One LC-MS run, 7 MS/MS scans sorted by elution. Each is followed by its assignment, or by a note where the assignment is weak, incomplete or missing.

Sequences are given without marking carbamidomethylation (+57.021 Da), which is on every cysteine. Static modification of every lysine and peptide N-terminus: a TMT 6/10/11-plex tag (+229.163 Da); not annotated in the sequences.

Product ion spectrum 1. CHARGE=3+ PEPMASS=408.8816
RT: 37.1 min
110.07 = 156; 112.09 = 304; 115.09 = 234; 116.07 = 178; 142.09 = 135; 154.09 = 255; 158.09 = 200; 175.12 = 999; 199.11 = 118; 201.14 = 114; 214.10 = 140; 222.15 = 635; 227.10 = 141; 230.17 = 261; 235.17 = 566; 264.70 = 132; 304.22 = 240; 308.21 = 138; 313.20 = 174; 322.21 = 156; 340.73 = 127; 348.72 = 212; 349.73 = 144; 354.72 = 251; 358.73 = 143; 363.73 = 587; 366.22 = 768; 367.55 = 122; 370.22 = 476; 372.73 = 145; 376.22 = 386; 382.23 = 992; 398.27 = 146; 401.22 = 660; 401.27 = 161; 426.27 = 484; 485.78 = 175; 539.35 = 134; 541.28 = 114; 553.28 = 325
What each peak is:
  112.09 R-17 immonium
  158.09 y1-17
  175.12 y1
  222.15 b2^2
  230.17 cleaved tag
  313.20 b4-18^2
  322.21 b4^2
  363.73 b5-98^2
  376.22 p-98^3
  401.22 y3
  426.27 b2-17
  539.35 b3-17
Best hit: GRIST[Phospho]PER, likely, 80% or GRIS[Phospho]TPER, long shot, 20%
The site of the modification is ambiguous.

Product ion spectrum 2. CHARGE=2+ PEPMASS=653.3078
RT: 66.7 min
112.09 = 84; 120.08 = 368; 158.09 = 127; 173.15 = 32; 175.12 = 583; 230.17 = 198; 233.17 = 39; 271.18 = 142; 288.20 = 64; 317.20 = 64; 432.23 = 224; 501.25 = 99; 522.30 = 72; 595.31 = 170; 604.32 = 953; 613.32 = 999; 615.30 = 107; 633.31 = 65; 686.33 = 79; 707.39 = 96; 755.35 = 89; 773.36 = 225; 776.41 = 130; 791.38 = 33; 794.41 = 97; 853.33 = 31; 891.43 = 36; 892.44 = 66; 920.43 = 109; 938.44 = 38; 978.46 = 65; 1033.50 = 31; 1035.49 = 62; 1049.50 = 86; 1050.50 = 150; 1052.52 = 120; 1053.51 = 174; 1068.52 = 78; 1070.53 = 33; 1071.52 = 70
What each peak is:
  112.09 R-17 immonium
  120.08 F immonium
  158.09 y1-17
  175.12 y1
  230.17 cleaved tag
  271.18 y2-17
  288.20 y2
  317.20 b1
  432.23 b2
  501.25 b3-98
  522.30 y4
  604.32 p-98^2
  615.30 b4-98
  686.33 b5-98
  707.39 y6
  773.36 b6-98
  776.41 y7-98
  853.33 b6-18
  891.43 y8-98
  920.43 b7-98
Best hit: SDS[Phospho]NASFLR, near certain, 99%

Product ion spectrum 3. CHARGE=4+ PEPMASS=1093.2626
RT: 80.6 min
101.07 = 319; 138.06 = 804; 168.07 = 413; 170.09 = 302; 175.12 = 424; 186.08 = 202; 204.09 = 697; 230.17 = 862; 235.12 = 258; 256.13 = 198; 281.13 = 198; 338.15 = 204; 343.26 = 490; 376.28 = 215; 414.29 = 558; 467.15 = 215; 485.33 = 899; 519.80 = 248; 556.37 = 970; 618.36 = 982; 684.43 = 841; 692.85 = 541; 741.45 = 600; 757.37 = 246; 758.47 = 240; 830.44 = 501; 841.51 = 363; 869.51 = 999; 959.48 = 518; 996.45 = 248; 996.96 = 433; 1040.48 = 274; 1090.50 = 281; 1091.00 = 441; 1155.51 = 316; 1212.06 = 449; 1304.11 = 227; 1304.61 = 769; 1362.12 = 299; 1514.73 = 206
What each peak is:
  101.07 Q immonium
  175.12 y1
  230.17 cleaved tag
  235.12 int. PH
  256.13 int. GPT
  343.26 b1
  414.29 b2
  485.33 b3
  556.37 b4
  618.36 y6
  684.43 b5
  692.85 y13^2
  741.45 b6
  757.37 y14^2
  830.44 y8
  841.51 a7
  869.51 b7
  959.48 y9
  996.45 y18^2
  996.96 y18^2+i
  1090.50 y20^2
  1091.00 y20^2+i
  1304.11 y25^2
Best hit: LAAAQGQTS[Phospho]QGPTQDGGALETSPHEDEPRGDEPDVASVSR, toss-up, 50% or LAAAQGQT[Phospho]SQGPTQDGGALETSPHEDEPRGDEPDVASVSR, long shot, 25% or LAAAQGQTSQGPT[Phospho]QDGGALETSPHEDEPRGDEPDVASVSR, long shot, 15% or other, long shot, 10%
The site of the modification is ambiguous.

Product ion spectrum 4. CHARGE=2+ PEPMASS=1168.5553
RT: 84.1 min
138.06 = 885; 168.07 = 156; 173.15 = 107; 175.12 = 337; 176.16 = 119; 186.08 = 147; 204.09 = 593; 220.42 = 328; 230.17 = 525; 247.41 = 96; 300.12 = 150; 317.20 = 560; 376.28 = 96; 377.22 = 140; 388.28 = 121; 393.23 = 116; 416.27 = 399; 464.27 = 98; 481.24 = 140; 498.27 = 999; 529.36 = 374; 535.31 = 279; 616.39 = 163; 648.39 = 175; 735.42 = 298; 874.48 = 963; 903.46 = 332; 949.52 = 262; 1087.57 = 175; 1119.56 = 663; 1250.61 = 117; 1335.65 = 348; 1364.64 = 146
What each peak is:
  175.12 y1
  230.17 cleaved tag
  317.20 b1
  388.28 a2
  416.27 b2
  481.24 y4-17
  498.27 y4
  529.36 b3
  616.39 b4
  874.48 y8-98
  903.46 b7
  1119.56 p-98^2
  1335.65 y13-98
  1364.64 b12
Best hit: SVLSGDDSTGSEPPLS[Phospho]PPER, very likely, 90%

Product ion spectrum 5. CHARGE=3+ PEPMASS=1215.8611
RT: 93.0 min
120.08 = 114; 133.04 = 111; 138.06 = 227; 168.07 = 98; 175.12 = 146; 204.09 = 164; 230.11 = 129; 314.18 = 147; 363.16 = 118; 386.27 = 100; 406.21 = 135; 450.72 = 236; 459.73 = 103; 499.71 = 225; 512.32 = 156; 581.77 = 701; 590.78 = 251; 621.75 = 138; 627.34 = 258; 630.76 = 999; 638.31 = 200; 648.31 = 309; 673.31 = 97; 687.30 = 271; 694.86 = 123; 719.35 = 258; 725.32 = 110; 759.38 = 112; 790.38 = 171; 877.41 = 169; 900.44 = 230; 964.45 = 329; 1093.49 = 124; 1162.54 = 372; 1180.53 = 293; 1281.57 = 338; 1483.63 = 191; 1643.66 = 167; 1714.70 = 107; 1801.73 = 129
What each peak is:
  120.08 F immonium
  133.04 C(cam) immonium
  175.12 y1
  230.11 int. TQ
  314.18 b4-98^2
  363.16 b4^2
  386.27 b1
  406.21 y4
  450.72 b7-98^2
  499.71 b7^2
  512.32 b3-98
  581.77 b9-98^2
  621.75 b9-18^2
  627.34 b4-98
  630.76 b9^2
  638.31 b10-98^2
  648.31 y7
  687.30 b10^2
  694.86 b11-98^2
  719.35 y8
  725.32 b4
  759.38 b12-98^2
  790.38 y9
  877.41 y10
  900.44 b7-98
  964.45 y11
  1093.49 y12
  1162.54 b9-98
  1180.53 y13
  1281.57 y14
  1483.63 y16
  1643.66 y17
  1714.70 y18
  1801.73 y19
Best hit: RGS[Phospho]DASDFDLLETQSACSDTSESSAAGGQGSSR, near certain, 99%

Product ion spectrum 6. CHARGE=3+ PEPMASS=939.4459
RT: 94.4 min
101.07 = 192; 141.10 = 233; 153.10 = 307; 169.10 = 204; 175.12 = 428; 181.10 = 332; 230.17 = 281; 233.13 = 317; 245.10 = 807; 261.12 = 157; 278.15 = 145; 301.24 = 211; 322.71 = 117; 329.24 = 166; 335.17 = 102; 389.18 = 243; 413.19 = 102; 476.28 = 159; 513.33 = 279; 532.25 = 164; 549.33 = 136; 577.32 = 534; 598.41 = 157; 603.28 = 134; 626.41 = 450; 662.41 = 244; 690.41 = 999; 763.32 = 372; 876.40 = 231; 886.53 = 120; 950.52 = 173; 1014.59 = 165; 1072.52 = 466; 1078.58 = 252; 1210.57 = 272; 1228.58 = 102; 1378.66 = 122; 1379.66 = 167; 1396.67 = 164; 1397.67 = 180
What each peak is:
  101.07 Q immonium
  141.10 int. PA-28
  169.10 int. PA
  175.12 y1
  230.17 cleaved tag
  233.13 int. PY-28
  245.10 int. PM[Oxidation]
  261.12 int. PY
  301.24 a1
  329.24 b1
  389.18 int. PYQ
  413.19 int. PM[Oxidation]PA
  476.28 b2
  513.33 b3-64
  532.25 y5
  549.33 a3
  577.32 b3
  603.28 y6
  626.41 b4-64
  662.41 a4
  690.41 b4
  763.32 y7
  876.40 y8
  886.53 b6-64
  950.52 b6
  1014.59 b7-64
  1072.52 y10
  1078.58 b7
  1228.58 y12-98
  1396.67 y14-98
  1397.67 y14-98+i
Best hit: VM[Oxidation]TIPYQPM[Oxidation]PASS[Phospho]PVICAGGQDR, very likely, 85% or VM[Oxidation]TIPYQPM[Oxidation]PAS[Phospho]SPVICAGGQDR, long shot, 15%
The site of the modification is ambiguous.

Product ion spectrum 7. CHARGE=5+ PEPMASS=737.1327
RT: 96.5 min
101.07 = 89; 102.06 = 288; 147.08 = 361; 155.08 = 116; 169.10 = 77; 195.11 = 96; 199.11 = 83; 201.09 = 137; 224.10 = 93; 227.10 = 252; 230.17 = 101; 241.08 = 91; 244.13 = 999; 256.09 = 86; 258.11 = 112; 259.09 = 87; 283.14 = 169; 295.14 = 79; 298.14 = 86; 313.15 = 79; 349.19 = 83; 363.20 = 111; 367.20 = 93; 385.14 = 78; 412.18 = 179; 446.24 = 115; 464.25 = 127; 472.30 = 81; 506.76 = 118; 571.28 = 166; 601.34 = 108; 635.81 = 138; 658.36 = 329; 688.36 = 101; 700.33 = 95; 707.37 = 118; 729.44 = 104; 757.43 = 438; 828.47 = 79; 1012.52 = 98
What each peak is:
  101.07 Q immonium
  102.06 E immonium
  147.08 y1
  155.08 int. PG
  169.10 int. AP
  195.11 int. PP
  199.11 int. TP
  201.09 int. EA
  227.10 y2-17
  230.17 cleaved tag
  241.08 int. EE-18
  244.13 y2
  258.11 int. QE
  259.09 int. EE
  283.14 int. PGQ
  298.14 int. AEP
  313.15 int. PGSA
  363.20 int. APPP
  367.20 int. PPAT
  412.18 int. PGQE
  464.25 int. PPPAT
  472.30 b2
  601.34 b3
  658.36 b4
  707.37 y7
  729.44 a5
  757.43 b5
  828.47 b6
  1012.52 b8-98
Best hit: LEEGVAS[Phospho]DEEEAEGAEPGSAPGQEPEAPPPATPQ, very likely, 90%

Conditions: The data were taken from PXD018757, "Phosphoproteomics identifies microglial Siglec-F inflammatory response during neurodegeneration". The sample is from Mus musculus. Experimental condition: method: TMT labelled, phosphopeptide enrichment, LC-MS/MS. Protein cleavage by trypsin. Spectra were acquired by HCD fragmentation.